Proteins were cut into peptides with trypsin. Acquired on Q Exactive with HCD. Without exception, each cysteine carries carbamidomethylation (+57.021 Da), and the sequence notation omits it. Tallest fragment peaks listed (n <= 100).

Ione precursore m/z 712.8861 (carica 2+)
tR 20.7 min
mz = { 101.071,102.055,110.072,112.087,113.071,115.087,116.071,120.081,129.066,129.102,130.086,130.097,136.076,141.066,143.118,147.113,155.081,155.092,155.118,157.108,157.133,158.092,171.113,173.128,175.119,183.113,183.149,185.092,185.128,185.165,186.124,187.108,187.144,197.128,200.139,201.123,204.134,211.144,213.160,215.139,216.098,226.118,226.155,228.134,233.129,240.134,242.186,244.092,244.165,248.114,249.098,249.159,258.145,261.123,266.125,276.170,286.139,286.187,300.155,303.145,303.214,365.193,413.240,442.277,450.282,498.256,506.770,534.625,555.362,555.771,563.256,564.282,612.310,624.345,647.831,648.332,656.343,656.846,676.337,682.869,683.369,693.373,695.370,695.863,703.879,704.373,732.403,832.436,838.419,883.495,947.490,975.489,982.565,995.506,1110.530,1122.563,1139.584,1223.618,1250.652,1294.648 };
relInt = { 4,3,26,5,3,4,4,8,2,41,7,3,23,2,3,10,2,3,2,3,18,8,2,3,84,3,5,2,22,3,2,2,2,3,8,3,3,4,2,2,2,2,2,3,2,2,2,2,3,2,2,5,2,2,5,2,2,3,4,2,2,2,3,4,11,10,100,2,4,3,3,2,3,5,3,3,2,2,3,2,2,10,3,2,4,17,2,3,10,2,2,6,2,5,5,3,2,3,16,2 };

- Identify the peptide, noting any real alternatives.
  IALDYRNEFKR 0.99

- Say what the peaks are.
  102.055 imm(E), 112.087 imm(R-NH3), 120.081 imm(F), 136.076 imm(Y), 157.108 y(1)-H2O, 157.133 a(2), 158.092 y(1)-NH3, 175.119 y(1), 185.128 b(2), 216.098 internal NE-CO, 244.092 internal NE, 276.170 internal FK, 286.187 y(2)-NH3, 300.155 internal ALD, 303.214 y(2), 413.240 b(4), 450.282 y(3), 498.256 y(7)-NH3^2, 506.770 y(7)^2, 555.771 y(8)-NH3^2, 563.256 internal YRNE, 564.282 y(8)^2, 612.310 y(9)-NH3^2, 647.831 y(10)-NH3^2, 648.332 y(10)-NH3^2 isotope, 656.343 y(10)^2, 656.846 y(10)^2 isotope, 676.337 y(5)-NH3, 693.373 y(5), 703.879 prec-H2O^2, 704.373 prec-NH3^2, 732.403 b(6), 832.436 y(6)-NH3, 947.490 a(8), 975.489 b(8), 995.506 y(7)-NH3, 1110.530 y(8)-NH3, 1122.563 b(9), 1223.618 y(9)-NH3, 1250.652 b(10), 1294.648 y(10)-NH3

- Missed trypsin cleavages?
  Cleavage did not occur after R6 and K10; the total is 2.